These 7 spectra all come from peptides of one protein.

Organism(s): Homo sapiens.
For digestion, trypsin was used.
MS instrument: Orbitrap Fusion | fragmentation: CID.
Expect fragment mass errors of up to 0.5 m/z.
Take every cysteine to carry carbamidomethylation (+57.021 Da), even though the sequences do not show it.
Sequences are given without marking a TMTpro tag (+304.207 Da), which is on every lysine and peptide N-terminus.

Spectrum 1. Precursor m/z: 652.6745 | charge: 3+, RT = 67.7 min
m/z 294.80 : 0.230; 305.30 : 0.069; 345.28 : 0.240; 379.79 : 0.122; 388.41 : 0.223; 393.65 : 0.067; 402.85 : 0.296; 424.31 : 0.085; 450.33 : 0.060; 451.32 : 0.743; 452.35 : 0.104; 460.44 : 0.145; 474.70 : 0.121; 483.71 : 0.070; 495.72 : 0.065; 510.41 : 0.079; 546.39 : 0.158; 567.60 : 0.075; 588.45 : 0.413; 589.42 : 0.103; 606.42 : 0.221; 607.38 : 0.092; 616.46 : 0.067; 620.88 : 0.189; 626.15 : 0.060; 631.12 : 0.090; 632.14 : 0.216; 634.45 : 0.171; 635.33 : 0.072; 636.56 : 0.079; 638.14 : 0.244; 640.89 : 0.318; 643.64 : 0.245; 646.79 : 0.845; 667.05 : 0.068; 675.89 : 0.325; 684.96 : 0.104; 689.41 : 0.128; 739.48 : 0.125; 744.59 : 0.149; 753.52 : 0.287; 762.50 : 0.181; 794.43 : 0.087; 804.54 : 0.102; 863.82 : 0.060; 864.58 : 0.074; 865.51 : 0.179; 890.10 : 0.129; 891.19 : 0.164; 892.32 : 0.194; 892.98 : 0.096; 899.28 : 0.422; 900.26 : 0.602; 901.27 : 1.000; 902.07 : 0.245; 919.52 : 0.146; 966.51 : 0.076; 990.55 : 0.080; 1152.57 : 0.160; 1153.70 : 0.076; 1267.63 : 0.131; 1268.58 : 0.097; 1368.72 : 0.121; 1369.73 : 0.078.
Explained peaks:
y1: 451.32
y2: 588.45
y2^2: 294.80
y3: 689.41
y3^2: 345.28
y4: 804.54
y4^2: 402.85
y5: 919.52
y5^2: 460.44
y6: 990.55
y6^2: 495.72
y7^2: 546.39
y8^3: 388.41
y10^2: 675.89
b3: 606.42
b5: 794.43
b6: 865.51
b7: 966.51
b9: 1152.57
b10: 1267.63
b10^2: 634.45
b11: 1368.72
b11^2: 684.96
b12^2: 753.52
y10-H2O^2: 667.05
b6-H2O^2: 424.31
b8-H2O^2: 510.41
b12-H2O^2: 744.59
p-H2O^3: 646.79
y1 isotope: 452.35
y2 isotope: 589.42
b3 isotope: 607.38
b9 isotope: 1153.70
b10 isotope: 1268.58
b11 isotope: 1369.73
Top hit: SVDSTATADDTHK
Match confidence: almost certain
Lower-ranked matches: none found

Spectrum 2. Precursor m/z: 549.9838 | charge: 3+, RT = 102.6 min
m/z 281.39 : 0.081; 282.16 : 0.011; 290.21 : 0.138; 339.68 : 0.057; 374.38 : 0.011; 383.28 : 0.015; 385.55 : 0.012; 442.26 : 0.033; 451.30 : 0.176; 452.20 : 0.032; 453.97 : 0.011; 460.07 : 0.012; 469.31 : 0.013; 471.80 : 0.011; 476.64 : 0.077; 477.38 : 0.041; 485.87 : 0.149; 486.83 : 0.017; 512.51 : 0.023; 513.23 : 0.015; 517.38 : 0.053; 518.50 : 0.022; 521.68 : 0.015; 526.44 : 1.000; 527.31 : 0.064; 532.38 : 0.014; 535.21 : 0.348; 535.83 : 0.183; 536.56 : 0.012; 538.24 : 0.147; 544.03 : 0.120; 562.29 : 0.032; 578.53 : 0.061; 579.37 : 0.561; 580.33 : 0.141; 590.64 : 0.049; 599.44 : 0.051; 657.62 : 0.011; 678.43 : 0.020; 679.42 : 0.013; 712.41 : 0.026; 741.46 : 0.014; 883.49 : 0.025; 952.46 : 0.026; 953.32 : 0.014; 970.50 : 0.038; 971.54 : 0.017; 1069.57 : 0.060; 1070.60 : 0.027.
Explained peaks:
y1: 451.30
y2: 579.37
y2^2: 290.21
y3^2: 339.68
b3: 712.41
b5: 883.49
b5^2: 442.26
b6: 970.50
b6^2: 485.87
b7: 1069.57
b7^2: 535.21
y2-NH3: 562.29
b6-H2O: 952.46
b7-H2O^2: 526.44
p-H2O^3: 544.03
y1 isotope: 452.20
y2 isotope: 580.33
b6-H2O isotope: 953.32
b6 isotope: 971.54
b7 isotope: 1070.60
Top hit: YMIGNSVQK
Match confidence: almost certain
Lower-ranked matches: none found

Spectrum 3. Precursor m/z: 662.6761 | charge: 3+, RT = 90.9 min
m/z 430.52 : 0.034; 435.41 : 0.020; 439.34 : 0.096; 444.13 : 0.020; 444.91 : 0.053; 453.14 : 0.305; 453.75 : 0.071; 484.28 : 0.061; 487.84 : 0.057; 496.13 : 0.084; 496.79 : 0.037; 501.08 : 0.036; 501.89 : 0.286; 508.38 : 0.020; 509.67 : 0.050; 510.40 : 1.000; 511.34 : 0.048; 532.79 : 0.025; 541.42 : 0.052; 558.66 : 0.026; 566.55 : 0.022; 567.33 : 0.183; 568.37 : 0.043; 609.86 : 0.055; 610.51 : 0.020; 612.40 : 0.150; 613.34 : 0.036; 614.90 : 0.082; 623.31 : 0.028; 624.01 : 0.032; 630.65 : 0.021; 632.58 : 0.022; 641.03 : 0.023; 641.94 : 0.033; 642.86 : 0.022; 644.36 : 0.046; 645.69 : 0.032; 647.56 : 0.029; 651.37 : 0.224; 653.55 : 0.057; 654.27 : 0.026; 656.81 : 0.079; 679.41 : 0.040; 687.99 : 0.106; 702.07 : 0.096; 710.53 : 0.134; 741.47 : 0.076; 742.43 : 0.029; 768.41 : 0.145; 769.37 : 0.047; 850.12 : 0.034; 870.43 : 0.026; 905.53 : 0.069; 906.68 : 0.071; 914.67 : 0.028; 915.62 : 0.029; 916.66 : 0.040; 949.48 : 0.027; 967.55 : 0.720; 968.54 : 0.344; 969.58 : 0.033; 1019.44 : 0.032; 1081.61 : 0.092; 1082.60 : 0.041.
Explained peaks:
y5: 612.40
y6: 741.47
y7: 870.43
y8: 967.55
y8^2: 484.28
y9: 1081.61
y9^2: 541.42
y10^2: 609.86
y12^2: 710.53
b2: 567.33
b3: 654.27
b4: 768.41
b5: 905.53
b5^2: 453.14
b6: 1019.44
b6^2: 510.40
b8^2: 623.31
b9^2: 687.99
b2 isotope: 568.37
y5 isotope: 613.34
y6 isotope: 742.43
b4 isotope: 769.37
y8 isotope: 968.54
y9 isotope: 1082.60
Top hit: FDSNHNPEEPNIIR
Match confidence: almost certain
Lower-ranked matches: none found

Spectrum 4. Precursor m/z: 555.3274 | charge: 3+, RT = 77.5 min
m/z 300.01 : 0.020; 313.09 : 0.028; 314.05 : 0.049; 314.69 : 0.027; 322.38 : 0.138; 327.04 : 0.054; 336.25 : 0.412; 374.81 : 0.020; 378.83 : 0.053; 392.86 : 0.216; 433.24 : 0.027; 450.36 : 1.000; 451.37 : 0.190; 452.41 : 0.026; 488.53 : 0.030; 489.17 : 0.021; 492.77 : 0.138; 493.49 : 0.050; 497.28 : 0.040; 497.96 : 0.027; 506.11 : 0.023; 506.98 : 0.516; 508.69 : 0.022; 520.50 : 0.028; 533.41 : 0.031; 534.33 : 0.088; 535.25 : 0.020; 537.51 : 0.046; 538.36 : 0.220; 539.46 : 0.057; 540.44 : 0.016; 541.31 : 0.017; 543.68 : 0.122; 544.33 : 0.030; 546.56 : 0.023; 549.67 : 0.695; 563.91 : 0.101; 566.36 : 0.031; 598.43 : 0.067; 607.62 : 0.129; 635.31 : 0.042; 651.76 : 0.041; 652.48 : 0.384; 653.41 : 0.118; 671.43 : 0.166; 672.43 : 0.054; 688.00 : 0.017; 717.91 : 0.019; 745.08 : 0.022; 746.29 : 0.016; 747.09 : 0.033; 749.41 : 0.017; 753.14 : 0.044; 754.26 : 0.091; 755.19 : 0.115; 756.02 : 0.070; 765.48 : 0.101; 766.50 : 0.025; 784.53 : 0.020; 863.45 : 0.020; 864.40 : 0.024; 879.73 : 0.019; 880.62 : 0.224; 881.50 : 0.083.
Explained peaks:
y1: 451.37
y2: 538.36
y3: 652.48
y4: 765.48
y5: 880.62
b1: 433.24
b2: 534.33
b3: 671.43
b3^2: 336.25
b4: 784.53
b4^2: 392.86
b5^2: 450.36
b6^2: 506.98
b7^2: 563.91
b8^2 or y8-H2O^2: 607.62
p-H2O^3: 549.67
y1 isotope: 452.41
b2 isotope: 535.25
y2 isotope: 539.46
b3 isotope: 672.43
y5 isotope: 881.50
Top hit: QTHIDINSK
Match confidence: almost certain
Lower-ranked matches: none found

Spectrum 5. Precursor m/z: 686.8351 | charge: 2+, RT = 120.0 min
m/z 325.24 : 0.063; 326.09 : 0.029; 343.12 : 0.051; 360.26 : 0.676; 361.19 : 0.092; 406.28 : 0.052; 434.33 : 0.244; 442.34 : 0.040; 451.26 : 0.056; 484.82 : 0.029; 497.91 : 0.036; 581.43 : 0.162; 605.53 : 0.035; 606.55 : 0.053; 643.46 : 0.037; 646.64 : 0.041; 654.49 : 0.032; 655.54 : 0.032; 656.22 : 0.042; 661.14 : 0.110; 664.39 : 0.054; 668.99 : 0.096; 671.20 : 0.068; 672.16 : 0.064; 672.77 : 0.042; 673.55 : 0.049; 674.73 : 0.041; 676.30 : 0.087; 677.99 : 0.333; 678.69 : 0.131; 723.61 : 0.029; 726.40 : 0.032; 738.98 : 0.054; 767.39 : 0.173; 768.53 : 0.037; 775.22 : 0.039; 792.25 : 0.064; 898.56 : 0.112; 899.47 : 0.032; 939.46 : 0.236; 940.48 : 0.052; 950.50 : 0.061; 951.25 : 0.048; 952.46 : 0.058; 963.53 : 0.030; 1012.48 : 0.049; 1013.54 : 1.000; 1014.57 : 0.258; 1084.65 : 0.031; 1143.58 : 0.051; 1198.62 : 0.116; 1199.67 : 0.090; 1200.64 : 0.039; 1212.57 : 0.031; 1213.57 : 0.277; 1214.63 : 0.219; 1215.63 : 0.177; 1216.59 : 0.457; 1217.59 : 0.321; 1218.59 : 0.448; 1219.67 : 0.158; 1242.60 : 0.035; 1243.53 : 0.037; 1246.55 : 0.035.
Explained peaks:
y3: 360.26
y7: 939.46
b1: 434.33
b2: 581.43
b3: 767.39
b4: 898.56
b5: 1013.54
b6: 1084.65
b7: 1198.62
a1: 406.28
p-H2O^2: 677.99
p-NH3^2: 678.69
y3 isotope: 361.19
b3 isotope: 768.53
b4 isotope: 899.47
y7 isotope: 940.48
b5 isotope: 1014.57
b7 isotope: 1199.67
Top hit: EFWMDANR
Match confidence: almost certain
Lower-ranked matches: none found

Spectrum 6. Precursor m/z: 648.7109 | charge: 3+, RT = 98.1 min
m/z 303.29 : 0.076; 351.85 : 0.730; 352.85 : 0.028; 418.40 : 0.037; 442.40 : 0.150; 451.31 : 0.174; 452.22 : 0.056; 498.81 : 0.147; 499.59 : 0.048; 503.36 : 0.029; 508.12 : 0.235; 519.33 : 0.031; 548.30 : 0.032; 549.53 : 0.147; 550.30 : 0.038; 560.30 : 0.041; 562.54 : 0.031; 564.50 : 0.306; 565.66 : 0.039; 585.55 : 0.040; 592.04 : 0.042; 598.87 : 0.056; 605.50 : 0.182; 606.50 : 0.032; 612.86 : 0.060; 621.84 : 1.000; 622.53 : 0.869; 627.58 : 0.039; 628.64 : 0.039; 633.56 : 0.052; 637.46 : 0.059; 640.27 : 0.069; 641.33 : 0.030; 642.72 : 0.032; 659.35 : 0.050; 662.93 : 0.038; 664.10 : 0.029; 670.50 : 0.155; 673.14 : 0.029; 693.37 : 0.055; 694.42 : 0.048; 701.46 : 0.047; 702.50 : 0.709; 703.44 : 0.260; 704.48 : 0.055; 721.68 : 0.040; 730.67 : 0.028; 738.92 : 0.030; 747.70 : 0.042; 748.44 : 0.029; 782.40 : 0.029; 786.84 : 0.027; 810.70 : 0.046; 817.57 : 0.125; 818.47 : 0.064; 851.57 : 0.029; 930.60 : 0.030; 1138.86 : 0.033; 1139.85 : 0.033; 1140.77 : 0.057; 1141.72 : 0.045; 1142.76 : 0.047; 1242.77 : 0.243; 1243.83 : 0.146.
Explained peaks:
y3: 605.50
y3^2: 303.29
y4: 702.50
y4^2: 351.85
y5: 817.57
y6: 930.60
b7^2: 508.12
b8^2: 564.50
b9: 1242.77
b9^2: 621.84
b10^2: 670.50
b6-H2O^2: 442.40
b7-H2O^2: 498.81
y1 or b6^2: 451.31
y3 isotope: 606.50
y4 isotope: 703.44
y5 isotope: 818.47
b9 isotope: 1243.83
Top hit: VGSEHSLLDPPGK
Match confidence: almost certain
Lower-ranked matches: none found

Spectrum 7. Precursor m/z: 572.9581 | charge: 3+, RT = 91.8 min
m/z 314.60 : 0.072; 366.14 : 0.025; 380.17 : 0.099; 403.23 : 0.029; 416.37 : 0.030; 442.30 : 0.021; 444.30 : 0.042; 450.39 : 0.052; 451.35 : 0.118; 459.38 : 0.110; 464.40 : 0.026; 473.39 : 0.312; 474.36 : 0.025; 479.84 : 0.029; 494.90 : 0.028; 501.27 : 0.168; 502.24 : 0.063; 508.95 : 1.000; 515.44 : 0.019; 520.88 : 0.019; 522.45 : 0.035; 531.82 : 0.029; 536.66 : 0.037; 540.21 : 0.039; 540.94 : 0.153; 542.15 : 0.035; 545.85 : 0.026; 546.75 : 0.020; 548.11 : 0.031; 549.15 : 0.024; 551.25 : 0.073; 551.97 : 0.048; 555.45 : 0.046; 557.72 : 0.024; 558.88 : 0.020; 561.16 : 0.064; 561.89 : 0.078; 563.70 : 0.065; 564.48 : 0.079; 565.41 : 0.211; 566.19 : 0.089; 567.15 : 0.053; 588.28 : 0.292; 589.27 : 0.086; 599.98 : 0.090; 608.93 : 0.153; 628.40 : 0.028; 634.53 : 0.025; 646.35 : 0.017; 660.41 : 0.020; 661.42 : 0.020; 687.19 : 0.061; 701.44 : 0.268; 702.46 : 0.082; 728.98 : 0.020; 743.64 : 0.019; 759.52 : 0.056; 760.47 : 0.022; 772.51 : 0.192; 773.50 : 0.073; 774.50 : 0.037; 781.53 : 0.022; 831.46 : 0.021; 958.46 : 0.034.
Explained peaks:
y4: 501.27
y5: 588.28
y6: 701.44
y7: 772.51
y8: 958.46
y8^2: 479.84
b1: 442.30
b3: 628.40
b4: 759.52
b4^2: 380.17
b5^2: 473.39
b6^2: 508.95
b7^2: 565.41
b8^2: 608.93
b8-H2O^2: 599.98
y4 isotope: 502.24
y5 isotope: 589.27
y6 isotope: 702.46
b4 isotope: 760.47
y7 isotope: 773.50
Top hit: HGEMWAISPNDR
Match confidence: almost certain
Lower-ranked matches: none found

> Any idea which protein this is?
Erbin (ERBIN, Q96RT1).

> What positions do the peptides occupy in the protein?
EFWMDANR (211-218), YMIGNSVQK (552-560), QTHIDINSK (686-694), SVDSTATADDTHK (747-759), FDSNHNPEEPNIIR (946-959), HGEMWAISPNDR (1053-1064), VGSEHSLLDPPGK (1177-1189).

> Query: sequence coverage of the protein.
Residue count: 78 covered of 1412 total (6%).